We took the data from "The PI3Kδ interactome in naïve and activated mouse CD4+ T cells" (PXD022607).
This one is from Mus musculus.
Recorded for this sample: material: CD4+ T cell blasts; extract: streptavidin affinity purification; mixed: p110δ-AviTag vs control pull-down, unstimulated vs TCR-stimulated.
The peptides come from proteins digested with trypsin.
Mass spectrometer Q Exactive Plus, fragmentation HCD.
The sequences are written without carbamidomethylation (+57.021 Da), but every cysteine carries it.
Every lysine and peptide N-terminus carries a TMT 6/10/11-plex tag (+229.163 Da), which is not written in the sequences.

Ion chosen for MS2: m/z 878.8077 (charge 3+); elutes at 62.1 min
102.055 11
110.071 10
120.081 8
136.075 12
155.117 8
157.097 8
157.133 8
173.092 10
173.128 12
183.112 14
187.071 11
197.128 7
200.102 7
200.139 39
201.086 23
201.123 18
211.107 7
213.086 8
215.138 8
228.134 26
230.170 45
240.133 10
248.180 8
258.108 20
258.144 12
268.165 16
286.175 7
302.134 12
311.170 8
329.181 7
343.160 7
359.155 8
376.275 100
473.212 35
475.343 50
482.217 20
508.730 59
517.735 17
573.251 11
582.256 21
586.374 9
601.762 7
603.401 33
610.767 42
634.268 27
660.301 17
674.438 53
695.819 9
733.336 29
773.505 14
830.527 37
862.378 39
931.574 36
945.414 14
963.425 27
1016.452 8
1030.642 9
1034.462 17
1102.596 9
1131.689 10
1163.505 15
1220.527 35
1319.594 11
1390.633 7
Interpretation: CEDVETAEGVALTVTGVAQVK
Probability correct: 99%
Monoisotopic mass: 2633.3988 Da
Intensity explained: 73%
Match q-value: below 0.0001
From protein: Flotillin-2 (Flot2, Q60634)
Protein positions: 56-76
Species: Mus musculus
Neutral mass: 2633.401 Da
Interpreted peaks: 102.055 -> imm E; 157.097 -> int. GV; 173.092 -> int. TA; 173.128 -> int. TV-28; 183.112 -> int. TV-18; 187.071 -> int. EG; 197.128 -> int. LT-18; 200.102 -> int. AQ; 200.139 -> int. QV-28; 201.086 -> int. AE; 201.123 -> int. TV; 215.138 -> int. LT; 228.134 -> int. QV; 230.170 -> cleaved tag; 240.133 -> int. VTG-18; 258.108 -> int. AEG; 258.144 -> int. VTG; 268.165 -> int. ALT-18; 286.175 -> int. ALT; 302.134 -> int. ETA; 329.181 -> int. TGVA; 359.155 -> int. TAEG; 376.275 -> y_1; 475.343 -> y_2; 586.374 -> y_3-17; 603.401 -> y_3; 634.268 -> b_3; 674.438 -> y_4; 733.336 -> b_4; 773.505 -> y_5; 830.527 -> y_6; 862.378 -> b_5; 931.574 -> y_7; 945.414 -> b_6-18; 963.425 -> b_6; 1016.452 -> b_7-18; 1030.642 -> y_8; 1034.462 -> b_7; 1131.689 -> y_9; 1163.505 -> b_8; 1220.527 -> b_9; 1319.594 -> b_10; 1390.633 -> b_11